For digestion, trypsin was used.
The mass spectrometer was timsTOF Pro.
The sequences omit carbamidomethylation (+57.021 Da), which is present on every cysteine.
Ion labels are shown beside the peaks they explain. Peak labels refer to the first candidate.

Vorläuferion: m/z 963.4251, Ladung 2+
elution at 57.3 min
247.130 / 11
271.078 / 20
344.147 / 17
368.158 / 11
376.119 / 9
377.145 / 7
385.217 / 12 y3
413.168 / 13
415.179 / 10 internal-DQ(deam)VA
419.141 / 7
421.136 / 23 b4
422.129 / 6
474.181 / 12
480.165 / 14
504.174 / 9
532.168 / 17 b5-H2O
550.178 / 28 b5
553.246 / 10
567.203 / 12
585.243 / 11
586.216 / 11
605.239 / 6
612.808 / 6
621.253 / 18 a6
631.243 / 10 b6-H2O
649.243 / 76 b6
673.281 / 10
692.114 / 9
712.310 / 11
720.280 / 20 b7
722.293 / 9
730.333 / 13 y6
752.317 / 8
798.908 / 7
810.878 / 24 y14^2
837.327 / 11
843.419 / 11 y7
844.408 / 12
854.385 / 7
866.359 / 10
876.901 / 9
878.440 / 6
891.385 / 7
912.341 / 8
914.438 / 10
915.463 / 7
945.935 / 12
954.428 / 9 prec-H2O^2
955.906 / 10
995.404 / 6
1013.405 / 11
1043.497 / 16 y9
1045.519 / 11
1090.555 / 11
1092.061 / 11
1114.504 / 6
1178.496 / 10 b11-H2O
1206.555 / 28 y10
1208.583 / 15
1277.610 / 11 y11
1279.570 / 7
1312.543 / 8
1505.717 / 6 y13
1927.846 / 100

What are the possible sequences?
SSMDQ(deam)VAYEALDTETHK - 0.99

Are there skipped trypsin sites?
Zero.

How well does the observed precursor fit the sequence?
The m/z calculates to 963.4253, so the error is -0.2 ppm.

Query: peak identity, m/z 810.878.
m/z 810.878 = y14^2; the last 14 residues (DQVAYEALDTETHK), charge 2+.

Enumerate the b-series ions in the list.
b4, b5, b6 and b7.